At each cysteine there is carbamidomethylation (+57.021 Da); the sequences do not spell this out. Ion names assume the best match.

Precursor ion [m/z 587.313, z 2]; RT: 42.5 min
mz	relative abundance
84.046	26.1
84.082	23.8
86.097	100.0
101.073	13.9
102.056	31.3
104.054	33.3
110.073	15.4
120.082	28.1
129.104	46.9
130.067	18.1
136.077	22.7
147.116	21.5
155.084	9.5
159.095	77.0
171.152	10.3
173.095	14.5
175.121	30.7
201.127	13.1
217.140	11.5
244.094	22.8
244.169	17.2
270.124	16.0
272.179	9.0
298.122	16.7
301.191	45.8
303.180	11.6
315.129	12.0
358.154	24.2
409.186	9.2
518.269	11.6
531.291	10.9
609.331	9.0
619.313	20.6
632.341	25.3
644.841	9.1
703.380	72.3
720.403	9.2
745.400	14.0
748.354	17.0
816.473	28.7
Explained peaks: 84.046 -> Imm-E-H2O; 86.097 -> Imm-L/I; 101.073 -> Imm-Q; 102.056 -> Imm-E; 159.095 -> Imm-W; 175.121 -> y1; 303.180 -> y2; 358.154 -> b3; 531.291 -> y4; 632.341 -> y5; 703.380 -> y6; 816.473 -> y7
Proposed peptide: GNWLATVEQR
Probability: 99%
Alternatives: -
Mods: none
Theoretical neutral mass: 1172.5938 Da
Explained intensity: 47%
Cleavages seen: 6 of 9
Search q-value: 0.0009
From protein: WD repeat-containing protein 75 (WDR75, Q8IWA0)
Position in protein: 399-408
Taxon: Homo sapiens
Termini: one end was not made by the enzyme
Order taken from the database: G1-W3, V7-E8

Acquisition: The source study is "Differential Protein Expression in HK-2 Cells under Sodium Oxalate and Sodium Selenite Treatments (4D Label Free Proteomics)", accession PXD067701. The sample under study is from Homo sapiens. Recorded for this sample: strain: HK-2; material: cells; treatment: sodium oxalate. Proteins were proteolysed with trypsin. Recorded with HCD fragmentation (instrument: Q Exactive).